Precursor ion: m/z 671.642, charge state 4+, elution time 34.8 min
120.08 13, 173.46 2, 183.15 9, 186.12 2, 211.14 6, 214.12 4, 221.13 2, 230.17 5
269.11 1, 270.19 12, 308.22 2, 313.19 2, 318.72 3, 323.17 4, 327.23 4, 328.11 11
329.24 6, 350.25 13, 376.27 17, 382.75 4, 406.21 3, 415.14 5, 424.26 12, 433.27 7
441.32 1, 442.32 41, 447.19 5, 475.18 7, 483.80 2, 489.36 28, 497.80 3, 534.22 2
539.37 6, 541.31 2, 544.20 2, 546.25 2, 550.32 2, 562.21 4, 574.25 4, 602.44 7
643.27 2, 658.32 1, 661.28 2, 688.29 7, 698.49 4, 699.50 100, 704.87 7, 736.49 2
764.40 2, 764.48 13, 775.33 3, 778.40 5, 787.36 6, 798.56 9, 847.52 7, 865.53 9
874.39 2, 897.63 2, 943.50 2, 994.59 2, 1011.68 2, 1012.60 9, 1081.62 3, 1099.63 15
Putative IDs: {"[TMT6plex]-VLPPQTFSPDDFVNVVPIIK[TMT6plex]": 0.99}
Formula: C122[13C]8H205N25[15N]2O33
Calculated monoisotopic mass: 2682.5402 Da
Share of listed intensity explained: 78%
Bonds covered: 14 of 19
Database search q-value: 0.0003
Source protein: Clustered mitochondria protein homolog (CLU1, G0S6Y4)
Taxon: Chaetomium thermophilum
Neutral mass: 2682.539 Da
Marked peaks: F immonium at 120.08, int(LP-CO) at 183.15, int(VN-CO) at 186.12, int(LP) at 211.14, int(VN) at 214.12, tag ion at 230.17, int(VNV) at 313.19, int(PPQ) at 323.17, int(PDD) at 328.11, b1 at 329.24, y4²⁺ at 350.25, y1 at 376.27, int(SPDD) at 415.14, b2 at 442.32, int(FSPD) at 447.19, int(PDDF) at 475.18, y2 at 489.36, b3 at 539.37, int(PDDFV) at 574.25, y3 at 602.44, int(PPQTFS) at 658.32, int(PDDFVN) at 688.29, y4 at 699.50, a5 at 736.49, b5 at 764.48, y5 at 798.56, b6-H2O at 847.52, b6 at 865.53, y6 at 897.63, b7-H2O at 994.59, y7 at 1011.68, b7 at 1012.60, b8-H2O at 1081.62, b8 at 1099.63

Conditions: The sample was sourced from Thermochaetoides thermophila. Protein digestion was performed with trypsin. Tandem mass spectra were obtained on Q Exactive Plus by means of HCD fragmentation.